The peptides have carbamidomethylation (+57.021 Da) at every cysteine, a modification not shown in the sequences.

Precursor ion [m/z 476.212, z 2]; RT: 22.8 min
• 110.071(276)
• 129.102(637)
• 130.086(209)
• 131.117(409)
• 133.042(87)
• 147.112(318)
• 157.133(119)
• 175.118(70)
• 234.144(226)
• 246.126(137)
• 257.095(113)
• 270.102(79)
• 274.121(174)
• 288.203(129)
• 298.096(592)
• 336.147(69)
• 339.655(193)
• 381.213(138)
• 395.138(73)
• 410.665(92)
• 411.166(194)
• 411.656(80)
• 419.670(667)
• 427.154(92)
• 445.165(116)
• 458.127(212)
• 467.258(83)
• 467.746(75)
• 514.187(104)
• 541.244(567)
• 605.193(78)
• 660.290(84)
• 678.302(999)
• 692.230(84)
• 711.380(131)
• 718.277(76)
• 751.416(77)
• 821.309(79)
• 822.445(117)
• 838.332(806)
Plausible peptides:
  ICHCFSK (0.99)
Formula: C40H62N12O11S2
Bond coverage: 6 of 6
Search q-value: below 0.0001
Protein: DnaJ homolog subfamily C member 3 (DNAJC3, Q13217)
Protein positions: 312-318
Taxon: Homo sapiens
Residues whose order the peaks leave open: none
Assigned peaks: y1 at 147.112, y2 at 234.144, y3 at 381.213, y4 at 541.244, y5 at 678.302, y5^2+ at 339.655, y6 at 838.332, y6^2+ at 419.670, b2 at 274.121, b5 at 718.277, y1-18 at 129.102, y1-17 at 130.086, y5-18 at 660.290, y6-17 at 821.309, y6-18^2+ at 410.665, a2 at 246.126, internal CH-28 at 270.102, internal CH at 298.096, internal CFS at 395.138, internal HCF at 445.165, internal CHC at 458.127, internal CHCF at 605.193, imm. H at 110.071, imm. C(cam) at 133.042

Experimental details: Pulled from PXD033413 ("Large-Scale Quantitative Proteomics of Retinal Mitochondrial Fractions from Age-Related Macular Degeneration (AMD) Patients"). Biological source: Homo sapiens. Recorded for this sample: material: retinal pigment epithelium, organelle-enriched fraction; clinical group: no AMD (Minnesota Grading System stage 1). Proteolytic enzyme: trypsin. Source instrument: Orbitrap Fusion Lumos.